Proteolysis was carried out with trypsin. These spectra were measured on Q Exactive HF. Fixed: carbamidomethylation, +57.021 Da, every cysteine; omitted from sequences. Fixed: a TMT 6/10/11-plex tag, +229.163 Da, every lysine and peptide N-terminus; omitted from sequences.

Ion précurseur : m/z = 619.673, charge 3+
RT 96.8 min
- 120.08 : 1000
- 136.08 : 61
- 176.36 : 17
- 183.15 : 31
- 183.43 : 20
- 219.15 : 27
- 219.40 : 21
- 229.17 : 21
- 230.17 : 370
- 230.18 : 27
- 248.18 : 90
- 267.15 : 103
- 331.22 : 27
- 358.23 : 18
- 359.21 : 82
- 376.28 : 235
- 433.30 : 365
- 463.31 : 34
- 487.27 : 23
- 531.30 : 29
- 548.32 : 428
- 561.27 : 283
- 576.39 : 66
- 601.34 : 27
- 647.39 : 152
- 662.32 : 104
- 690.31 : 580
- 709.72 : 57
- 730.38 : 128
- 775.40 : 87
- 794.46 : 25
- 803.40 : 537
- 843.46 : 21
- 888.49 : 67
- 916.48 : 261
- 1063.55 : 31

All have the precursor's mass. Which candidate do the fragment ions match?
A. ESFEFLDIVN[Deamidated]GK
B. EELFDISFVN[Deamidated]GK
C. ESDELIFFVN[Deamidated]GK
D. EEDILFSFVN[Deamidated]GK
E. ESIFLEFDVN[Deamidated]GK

C = ESDELIFFVN[Deamidated]GK. Matching the b and y ions to the spectrum gives 5 for A, 8 for B, 11 for C, 7 for D and 5 for E.

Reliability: very strong
Fragment matches: 120.08 -> imm(F) | 690.31 -> b4 | 803.40 -> b5 | 548.32 -> y3 | 230.17 -> tag ion | 433.30 -> y2 | 561.27 -> b3 | 916.48 -> b6 | 376.28 -> y1 | 647.39 -> y4 | 662.32 -> a4 | 775.40 -> a5 | 359.21 -> b1 | 888.49 -> a6 | 1063.55 -> b7 | 531.30 -> y3-NH3 | 331.22 -> a1 | 794.46 -> y5